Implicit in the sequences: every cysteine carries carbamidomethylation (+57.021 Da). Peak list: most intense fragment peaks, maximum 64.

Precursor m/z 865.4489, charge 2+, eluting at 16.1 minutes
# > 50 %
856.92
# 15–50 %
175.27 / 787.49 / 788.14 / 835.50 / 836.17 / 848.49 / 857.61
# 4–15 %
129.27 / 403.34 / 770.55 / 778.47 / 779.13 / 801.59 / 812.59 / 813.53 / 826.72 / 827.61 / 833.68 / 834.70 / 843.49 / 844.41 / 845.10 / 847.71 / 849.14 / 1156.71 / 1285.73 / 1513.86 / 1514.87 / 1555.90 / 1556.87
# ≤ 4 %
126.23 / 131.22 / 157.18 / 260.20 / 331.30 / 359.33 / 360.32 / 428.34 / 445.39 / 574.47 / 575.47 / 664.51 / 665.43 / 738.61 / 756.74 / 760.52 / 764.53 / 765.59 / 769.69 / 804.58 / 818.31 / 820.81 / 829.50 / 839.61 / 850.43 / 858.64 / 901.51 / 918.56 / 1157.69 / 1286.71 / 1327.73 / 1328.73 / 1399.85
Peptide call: RLSGIGVENTEENRR
How sure: 99%
Runners-up: n/a
Chemical formula: C69H120N26O26
Error: -2.0 ppm
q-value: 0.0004
Order not fixed by the main ion series: L2-E8, T10-E11
Ions assigned:
- a1, 129.27
- y1-18, 157.18
- y1, 175.27
- y2, 331.30
- y3-17, 428.34
- y3, 445.39
- y4, 574.47
- b14^2+ or y14-18^2+, 778.47
- y14^2+, 787.49
- y6, 804.58
- b8, 812.59
- precursor-18^2+, 856.92
- y7-17, 901.51
- y7, 918.56
- b11, 1156.71
- b11 M+1, 1157.69
- b12, 1285.73
- b12 M+1, 1286.71
- b13, 1399.85

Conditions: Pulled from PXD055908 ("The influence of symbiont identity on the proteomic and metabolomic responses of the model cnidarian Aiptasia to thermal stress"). Derived from Exaiptasia diaphana. The sample: material: host tissue fraction (symbionts removed). Proteins were proteolysed with trypsin. Which instrument and fragmentation? Orbitrap Fusion Lumos and HCD. Fragment m/z values are accurate only to about 0.5.